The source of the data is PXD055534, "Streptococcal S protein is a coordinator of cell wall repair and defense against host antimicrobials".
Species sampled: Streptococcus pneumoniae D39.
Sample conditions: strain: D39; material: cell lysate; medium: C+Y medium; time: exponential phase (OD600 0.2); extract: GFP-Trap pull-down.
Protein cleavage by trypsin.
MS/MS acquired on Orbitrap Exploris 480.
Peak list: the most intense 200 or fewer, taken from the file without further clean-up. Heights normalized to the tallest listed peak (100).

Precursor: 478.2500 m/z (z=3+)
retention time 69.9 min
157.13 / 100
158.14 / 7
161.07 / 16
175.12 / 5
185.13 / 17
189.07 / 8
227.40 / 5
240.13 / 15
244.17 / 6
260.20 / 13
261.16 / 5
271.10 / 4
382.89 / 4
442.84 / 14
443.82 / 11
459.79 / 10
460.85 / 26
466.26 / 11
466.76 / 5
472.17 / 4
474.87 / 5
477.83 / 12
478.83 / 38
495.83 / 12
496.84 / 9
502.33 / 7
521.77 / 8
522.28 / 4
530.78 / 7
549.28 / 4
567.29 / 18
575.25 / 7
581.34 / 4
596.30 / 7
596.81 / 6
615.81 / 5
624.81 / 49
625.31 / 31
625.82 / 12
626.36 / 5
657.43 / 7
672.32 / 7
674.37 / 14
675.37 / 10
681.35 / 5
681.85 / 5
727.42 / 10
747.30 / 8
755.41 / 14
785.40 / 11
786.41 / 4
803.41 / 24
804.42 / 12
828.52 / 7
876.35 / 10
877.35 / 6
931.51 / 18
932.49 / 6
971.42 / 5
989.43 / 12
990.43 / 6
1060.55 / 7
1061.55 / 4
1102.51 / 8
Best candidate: ALGMEKEGDELIK
Reliability: 99%
Precursor error: +0.2 ppm | Intensity explained: 54% | Bond coverage: 9 of 12 | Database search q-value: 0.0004 | Protein: Iron-compound ABC transporter, iron compound-binding protein (SPD_0915, A0A0H2ZRN8) | Taxon: Streptococcus pneumoniae | Precursor neutral mass: 1431.728 Da | Residues the ladder does not order: G8-D9, E10-L11, I12-K13
Fragment matches: 157.13 = a_2 | 158.14 = a_2+i | 161.07 = int GM-28 | 185.13 = b_2 | 189.07 = int GM | 260.20 = y_2 | 466.26 = y_8^2 | 466.76 = y_8^2+i | 502.33 = y_4 | 521.77 = y_9-18^2 | 522.28 = y_9-18^2+i | 530.78 = y_9^2 | 596.30 = y_10^2 | 596.81 = y_10^2+i | 615.81 = y_11-18^2 | 624.81 = y_11^2 | 625.31 = y_11^2+i | 625.82 = y_11^2+2i | 674.37 = y_6 | 681.35 = y_12^2 | 681.85 = y_12^2+i | 785.40 = y_7-18 | 786.41 = y_7-18+i | 803.41 = y_7 | 931.51 = y_8 | 1060.55 = y_9 | 1061.55 = y_9+i